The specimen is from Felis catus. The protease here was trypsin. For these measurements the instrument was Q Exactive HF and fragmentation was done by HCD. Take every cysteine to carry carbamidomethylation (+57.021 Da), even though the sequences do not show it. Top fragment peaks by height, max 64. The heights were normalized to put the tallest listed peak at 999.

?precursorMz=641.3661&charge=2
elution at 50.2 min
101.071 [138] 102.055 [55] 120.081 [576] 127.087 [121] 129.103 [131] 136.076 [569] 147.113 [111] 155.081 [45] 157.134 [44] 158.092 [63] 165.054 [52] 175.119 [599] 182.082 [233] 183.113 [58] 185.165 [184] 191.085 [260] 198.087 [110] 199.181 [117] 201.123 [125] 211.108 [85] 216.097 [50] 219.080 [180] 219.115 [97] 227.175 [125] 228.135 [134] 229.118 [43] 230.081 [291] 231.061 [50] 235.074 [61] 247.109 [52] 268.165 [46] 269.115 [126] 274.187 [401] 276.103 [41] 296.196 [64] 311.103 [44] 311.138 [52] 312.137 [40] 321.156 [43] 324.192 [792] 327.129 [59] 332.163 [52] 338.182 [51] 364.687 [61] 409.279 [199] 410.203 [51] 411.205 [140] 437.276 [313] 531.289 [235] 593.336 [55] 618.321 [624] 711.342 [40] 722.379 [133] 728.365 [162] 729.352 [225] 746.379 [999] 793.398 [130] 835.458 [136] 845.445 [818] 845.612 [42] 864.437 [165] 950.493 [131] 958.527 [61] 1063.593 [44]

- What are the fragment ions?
  175.119 y1 +R; 274.187 y2 +V; 531.289 y5 +GAE; 618.321 y6 +S; 746.379 y7 +Q; 845.445 y8 +V; 958.527 y9 +L; 211.108 b2 +(pyro)-QV; 324.192 b3 +L; 437.276 b4 +L; 158.092 y1-NH3; 728.365 y7-H2O; 729.352 y7-NH3; 364.687 y7-H2O++; 183.113 a2; 296.196 a3; 409.279 a4; 198.087 internal-QS-H2O; 199.181 internal-LL-CO; 201.123 internal-EV-CO; 216.097 internal-QS; 227.175 internal-LL; 228.135 internal-VQ; 229.118 internal-EV; 101.071 immonium Q; 102.055 immonium E

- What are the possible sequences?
  (pyro)-QVLLVQSGAEVR
Reliability: 99%
Close rivals: none in contention

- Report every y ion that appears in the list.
  y1, y2, y5, y6, y7, y8 and y9.

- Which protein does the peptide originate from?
  IgH variable region (A0A291NGU1), residues 20 to 31 (shared; other genes: 6).

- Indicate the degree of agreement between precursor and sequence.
  Taking 641.3617 as the calculated m/z, the error equals +6.9 ppm.

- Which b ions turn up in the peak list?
  b2, b3 and b4.